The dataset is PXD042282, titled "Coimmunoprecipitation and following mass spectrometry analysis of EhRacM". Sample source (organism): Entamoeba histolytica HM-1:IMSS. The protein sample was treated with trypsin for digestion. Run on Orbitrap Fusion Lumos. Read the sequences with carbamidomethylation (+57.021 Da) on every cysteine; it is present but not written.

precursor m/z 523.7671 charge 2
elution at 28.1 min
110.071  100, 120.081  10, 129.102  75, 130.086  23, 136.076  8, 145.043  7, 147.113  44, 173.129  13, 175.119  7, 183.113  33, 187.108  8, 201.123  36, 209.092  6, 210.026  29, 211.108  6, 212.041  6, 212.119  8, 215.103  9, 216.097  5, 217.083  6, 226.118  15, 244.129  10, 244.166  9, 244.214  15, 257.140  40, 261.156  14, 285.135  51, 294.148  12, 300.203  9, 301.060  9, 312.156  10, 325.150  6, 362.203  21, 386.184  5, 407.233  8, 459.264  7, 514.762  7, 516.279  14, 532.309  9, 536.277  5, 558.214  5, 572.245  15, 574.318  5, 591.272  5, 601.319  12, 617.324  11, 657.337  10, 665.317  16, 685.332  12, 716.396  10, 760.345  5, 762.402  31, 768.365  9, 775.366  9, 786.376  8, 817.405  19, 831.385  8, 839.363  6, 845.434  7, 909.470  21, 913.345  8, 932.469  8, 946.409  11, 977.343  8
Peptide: HFTEGITNK
Certainty: 0.99
Mods: none
Error: +0.4 ppm
Cleavages seen: 8 of 8
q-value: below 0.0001
Protein's organism: Entamoeba histolytica
Precursor neutral mass: 1045.520 Da
Order not fixed by the main ion series: none
Peak assignments:
110.07 → imm H
120.08 → imm F
129.10 → y1-H2O
130.09 → y1-NH3
147.11 → y1
216.10 → internal-TN
244.13 → y2-NH3
257.14 → a2
261.16 → y2
285.14 → b2
362.20 → y3
386.18 → b3
514.76 → prec-H2O(2+)
532.31 → y5
572.25 → b5
657.34 → a6
685.33 → b6
762.40 → y7
768.37 → b7-H2O
786.38 → b7
909.47 → y8